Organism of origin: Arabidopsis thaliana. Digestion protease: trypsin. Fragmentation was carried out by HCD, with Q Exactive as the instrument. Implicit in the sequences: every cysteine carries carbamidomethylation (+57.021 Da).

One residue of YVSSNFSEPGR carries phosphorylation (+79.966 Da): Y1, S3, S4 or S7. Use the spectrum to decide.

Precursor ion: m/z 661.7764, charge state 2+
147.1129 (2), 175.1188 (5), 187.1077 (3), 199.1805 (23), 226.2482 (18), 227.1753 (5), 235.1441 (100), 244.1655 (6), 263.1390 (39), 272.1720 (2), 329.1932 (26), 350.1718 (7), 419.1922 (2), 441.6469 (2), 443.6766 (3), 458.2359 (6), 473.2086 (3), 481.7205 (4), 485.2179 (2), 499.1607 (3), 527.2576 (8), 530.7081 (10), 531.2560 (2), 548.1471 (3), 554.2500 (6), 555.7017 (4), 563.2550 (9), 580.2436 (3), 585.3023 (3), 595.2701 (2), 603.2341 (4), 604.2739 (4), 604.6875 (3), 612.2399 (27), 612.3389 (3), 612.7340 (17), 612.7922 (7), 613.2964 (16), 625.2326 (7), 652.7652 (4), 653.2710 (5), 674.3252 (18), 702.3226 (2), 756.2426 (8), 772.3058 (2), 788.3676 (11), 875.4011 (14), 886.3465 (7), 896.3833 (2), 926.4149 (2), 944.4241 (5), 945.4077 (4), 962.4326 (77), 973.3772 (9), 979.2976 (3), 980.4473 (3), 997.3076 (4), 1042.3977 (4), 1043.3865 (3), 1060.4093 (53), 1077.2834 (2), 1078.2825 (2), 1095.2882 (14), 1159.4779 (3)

For y7++ at 443.6766, y5+ at 625.2326 and y7+ at 886.3465, S7 gives a match and placement on S4 gives none. What is seen for b3+ at 350.1718, y5+ at 625.2326 and y8+ at 973.3772 fits S7 and does not fit S3. Agreement with b2+ at 263.1390, y9++ at 530.7081 and y9+ at 1060.4093 is found for S7 but not for Y1. S7 bears the modification, and the peptide is YVSSNFS[Phospho]EPGR.

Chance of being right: 0.99
Annotated peaks: y1+ = 175.1188, y3+ = 329.1932, y4+ = 458.2359, y5+ = 625.2326, y6+ = 772.3058, y7+ = 886.3465, y7++ = 443.6766, y8+ = 973.3772, y9+ = 1060.4093, y9++ = 530.7081, y10+ = 1159.4779, y10++ = 580.2436, b2+ = 263.1390, b3+ = 350.1718, y5-H3PO4+ = 527.2576, y6-H3PO4+ = 674.3252, y7-H3PO4+ = 788.3676, y8-H3PO4+ = 875.4011, y9-H3PO4+ = 962.4326, y9-H2O+ = 1042.3977, y9-NH3+ = 1043.3865, y9-H3PO4++ = 481.7205, y10-H3PO4++ = 531.2560, b4-H2O+ = 419.1922, b8-H3PO4+ = 896.3833, a2+ = 235.1441, parent-H2O++ = 652.7652, VS internal = 187.1077, parent-H2O++ iso1 = 653.2710